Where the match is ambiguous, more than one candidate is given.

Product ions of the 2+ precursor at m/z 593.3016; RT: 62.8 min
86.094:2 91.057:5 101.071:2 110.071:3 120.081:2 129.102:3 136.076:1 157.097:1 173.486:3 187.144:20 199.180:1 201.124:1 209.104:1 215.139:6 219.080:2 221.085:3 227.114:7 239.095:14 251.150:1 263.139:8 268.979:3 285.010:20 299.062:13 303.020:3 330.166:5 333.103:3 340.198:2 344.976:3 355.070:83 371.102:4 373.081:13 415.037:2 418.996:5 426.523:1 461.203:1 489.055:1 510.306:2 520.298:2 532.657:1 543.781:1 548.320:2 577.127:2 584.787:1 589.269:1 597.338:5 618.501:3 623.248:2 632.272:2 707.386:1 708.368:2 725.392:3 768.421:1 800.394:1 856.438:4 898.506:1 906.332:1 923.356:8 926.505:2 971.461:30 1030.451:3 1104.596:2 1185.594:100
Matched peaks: y2 +HA 227.114 | y3 +I 340.198 | y5 +GI 510.306 | y6 +S 597.338 | y7 +Q 725.392 | y8 +M 856.438 | y9 +D 971.461 | b2 +TL 215.139 | b3 +D 330.166 | b4 +M 461.203 | b5 +Q 589.269 | y2-18 209.104 | y7-18 707.386 | y7-17 708.368 | a2 187.144 | precursor-17^2+ 584.787 | precursor 1185.594 | immonium L/I 86.094 | immonium Q 101.071 | immonium H 110.071
Peptide matches: {"TLDMQSGIIHA": "very high"}
Modified residues: none
Backbone bonds with an ion: 7 of 10
Organism: Homo sapiens
Neutral mass: 1184.589 Da
Order taken from the database: T1-L2, G7-I8, H10-A11

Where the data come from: The sample analysed here came from Homo sapiens. Sample conditions: run type: fraction series; strain: SK-N-MC expressing HLA-A*02:01; material: cells; health: Ewing sarcoma; treatment: untreated; extract: HLA class I peptides (bb7.2 immunoprecipitation); fraction: 10. Protease treatment was omitted before the peptides were measured. Instrument | Orbitrap Fusion.